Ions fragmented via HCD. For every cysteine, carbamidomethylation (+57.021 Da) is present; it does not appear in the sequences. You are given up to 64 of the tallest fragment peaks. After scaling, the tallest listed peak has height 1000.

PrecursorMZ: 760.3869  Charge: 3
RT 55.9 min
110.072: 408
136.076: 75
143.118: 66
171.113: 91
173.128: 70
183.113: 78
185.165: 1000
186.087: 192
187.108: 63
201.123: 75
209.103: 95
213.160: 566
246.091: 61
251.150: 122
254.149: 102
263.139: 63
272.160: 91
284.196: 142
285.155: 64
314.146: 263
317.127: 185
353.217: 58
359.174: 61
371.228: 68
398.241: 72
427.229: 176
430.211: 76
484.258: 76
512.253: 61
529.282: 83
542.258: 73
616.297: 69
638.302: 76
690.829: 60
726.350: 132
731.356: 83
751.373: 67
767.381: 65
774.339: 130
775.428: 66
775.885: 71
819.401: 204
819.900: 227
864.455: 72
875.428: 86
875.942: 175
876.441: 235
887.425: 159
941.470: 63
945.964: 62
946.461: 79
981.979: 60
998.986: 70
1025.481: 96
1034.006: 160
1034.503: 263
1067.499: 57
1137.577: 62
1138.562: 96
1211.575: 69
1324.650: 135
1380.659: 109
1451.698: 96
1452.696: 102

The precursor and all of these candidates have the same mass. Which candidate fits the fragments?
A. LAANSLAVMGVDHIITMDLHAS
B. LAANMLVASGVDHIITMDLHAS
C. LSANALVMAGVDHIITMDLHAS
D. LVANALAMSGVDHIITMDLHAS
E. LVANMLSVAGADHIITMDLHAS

Chosen: E (LVANMLSVAGADHIITMDLHAS). b and y ions matched in the spectrum: 7 for A, 6 for B, 8 for C, 11 for D and 19 for E.

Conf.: 99%
Peak assignments:
* 314.146 = y3
* 427.229 = y4
* 542.258 = y5
* 774.339 = y7
* 887.425 = y8
* 1137.577 = y10
* 1380.659 = y13
* 690.829 = y13^2+
* 1451.698 = y14
* 726.350 = y14^2+
* 775.885 = y15^2+
* 819.401 = y16^2+
* 875.942 = y17^2+
* 941.470 = y18^2+
* 1034.006 = y20^2+
* 213.160 = b2
* 284.196 = b3
* 398.241 = b4
* 529.282 = b5
* 1025.481 = y20-17^2+
* 512.253 = b5-17
* 185.165 = a2
* 143.118 = int VA-28
* 171.113 = int VA
* 173.128 = int LS-28
* 183.113 = int LS-18
* 186.087 = int AN
* 187.108 = int SV
* 201.123 = int LS
* 209.103 = int HA
* 246.091 = int NM
* 251.150 = int HI
* 285.155 = int VAN
* 317.127 = int ANM
* 359.174 = int NML
* 371.228 = int LSVA
* 430.211 = int ANML
* 110.072 = immonium H
* 819.900 = y16^2+ isotope
* 876.441 = y17^2+ isotope
* 1034.503 = y20^2+ isotope
* 1452.696 = y14 isotope